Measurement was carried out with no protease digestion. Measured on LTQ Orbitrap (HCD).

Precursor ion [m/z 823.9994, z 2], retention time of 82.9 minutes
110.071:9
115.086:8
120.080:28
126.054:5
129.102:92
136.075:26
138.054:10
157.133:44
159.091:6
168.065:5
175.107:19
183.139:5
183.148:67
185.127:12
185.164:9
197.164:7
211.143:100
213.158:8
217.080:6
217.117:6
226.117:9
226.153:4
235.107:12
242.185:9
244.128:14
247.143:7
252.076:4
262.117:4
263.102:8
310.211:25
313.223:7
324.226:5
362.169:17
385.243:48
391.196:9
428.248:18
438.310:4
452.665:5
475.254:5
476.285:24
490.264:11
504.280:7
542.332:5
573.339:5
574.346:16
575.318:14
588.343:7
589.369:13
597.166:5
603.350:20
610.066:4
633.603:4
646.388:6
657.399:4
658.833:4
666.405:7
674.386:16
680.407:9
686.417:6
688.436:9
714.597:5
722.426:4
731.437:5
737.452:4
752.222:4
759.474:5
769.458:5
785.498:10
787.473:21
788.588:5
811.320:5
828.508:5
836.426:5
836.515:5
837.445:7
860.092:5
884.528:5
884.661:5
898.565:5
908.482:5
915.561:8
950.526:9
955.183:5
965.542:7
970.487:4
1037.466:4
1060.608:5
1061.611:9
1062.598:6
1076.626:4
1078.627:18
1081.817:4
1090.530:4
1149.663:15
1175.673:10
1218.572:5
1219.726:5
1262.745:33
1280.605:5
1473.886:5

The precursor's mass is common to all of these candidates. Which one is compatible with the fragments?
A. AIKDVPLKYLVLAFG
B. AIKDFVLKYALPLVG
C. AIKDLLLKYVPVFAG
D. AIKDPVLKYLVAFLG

Answer: B

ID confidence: very high
Fragment assignments:
385.243 y4
157.133 a2
1262.745 b11
120.080 Imm-F
136.075 Imm-Y
310.211 int. PLV
476.285 int. LKYA
787.473 b7
175.107 y2
1078.627 b9
428.248 b4
362.169 int. DFV
674.386 b6
1149.663 b10
575.318 b5
185.127 b2
490.264 int. KDFV
391.196 int. KDF
1061.611 b9-NH3
680.407 b12²⁺
915.561 b8
504.280 int. IKDF
313.223 b3
646.388 a6
475.254 int. DFVL
1060.608 b9-H2O
324.226 int. LPL
759.474 a7
1219.726 y11
769.458 b7-H2O